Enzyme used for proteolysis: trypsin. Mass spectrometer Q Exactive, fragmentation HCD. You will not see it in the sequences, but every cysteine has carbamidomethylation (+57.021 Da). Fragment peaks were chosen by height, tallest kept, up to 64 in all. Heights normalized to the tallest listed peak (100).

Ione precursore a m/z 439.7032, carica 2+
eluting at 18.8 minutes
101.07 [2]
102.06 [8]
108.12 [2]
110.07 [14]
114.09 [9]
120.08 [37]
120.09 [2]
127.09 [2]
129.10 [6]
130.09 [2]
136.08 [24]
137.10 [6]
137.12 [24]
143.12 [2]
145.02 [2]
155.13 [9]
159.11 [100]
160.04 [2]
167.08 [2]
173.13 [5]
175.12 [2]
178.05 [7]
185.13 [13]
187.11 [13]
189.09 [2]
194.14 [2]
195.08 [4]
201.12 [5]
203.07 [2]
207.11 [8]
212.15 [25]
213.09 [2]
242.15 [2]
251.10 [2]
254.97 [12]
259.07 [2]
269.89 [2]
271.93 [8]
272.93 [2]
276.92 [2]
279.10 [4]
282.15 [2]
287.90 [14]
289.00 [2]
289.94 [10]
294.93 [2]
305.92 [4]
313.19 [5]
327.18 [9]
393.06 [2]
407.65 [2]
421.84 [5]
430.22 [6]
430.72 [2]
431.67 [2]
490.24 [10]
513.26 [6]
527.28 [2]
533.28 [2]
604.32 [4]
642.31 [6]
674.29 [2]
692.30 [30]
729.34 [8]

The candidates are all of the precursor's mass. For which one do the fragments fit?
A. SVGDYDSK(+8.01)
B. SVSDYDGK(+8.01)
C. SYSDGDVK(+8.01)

(B)
Counting the matched b and y ions gives 3 for A, 6 for B and 2 for C.

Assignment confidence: very high
Annotated peaks: {"a2": 159.11, "y6": 692.30, "y2": 212.15, "y1-H2O": 137.12, "immonium Y": 136.08, "b2": 187.11, "y4": 490.24, "y1": 155.13, "y3": 327.18, "internal-DY": 279.10, "y2-H2O": 194.14, "internal-SD": 203.07, "y6-H2O": 674.29, "internal-DY-CO": 251.10}